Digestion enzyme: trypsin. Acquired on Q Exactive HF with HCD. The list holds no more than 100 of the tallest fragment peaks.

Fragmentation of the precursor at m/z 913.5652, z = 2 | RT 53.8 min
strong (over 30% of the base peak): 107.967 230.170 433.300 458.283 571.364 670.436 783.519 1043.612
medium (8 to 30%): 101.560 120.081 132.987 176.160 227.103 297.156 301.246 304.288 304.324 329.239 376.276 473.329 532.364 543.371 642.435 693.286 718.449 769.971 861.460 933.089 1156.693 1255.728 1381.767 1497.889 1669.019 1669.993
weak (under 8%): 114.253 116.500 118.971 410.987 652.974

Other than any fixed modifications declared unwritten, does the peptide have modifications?
Yes. Mods: a TMT 6/10/11-plex tag on the N-terminus and a TMT 6/10/11-plex tag on K12.

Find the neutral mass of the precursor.
Subtract 1.00728 from the m/z and multiply the result by 2: 1825.116 Da.

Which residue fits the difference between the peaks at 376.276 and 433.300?
Gap 57.024: glycine (G), residue mass 57.021.

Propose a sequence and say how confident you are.
(tmt)-VELVIPEVWVGK(tmt) [99%]

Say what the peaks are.
376.276	y1
433.300	y2
532.364	y3
718.449	y4
1043.612	y7
1156.693	y8
1497.889	y11
329.239	b1
458.283	b2
571.364	b3
670.436	b4
783.519	b5
301.246	a1
543.371	a3
227.103	int PE
230.170	whole tag

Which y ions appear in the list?
y1, y2, y3, y4, y7, y8 and y11.

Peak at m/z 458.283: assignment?
m/z 458.283 is assigned as b2, that is, the first 2 residues (VE), charge 1+.

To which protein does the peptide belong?
Alpha-mannosidase 2C1 (Man2c1, P21139), residues 83 to 94.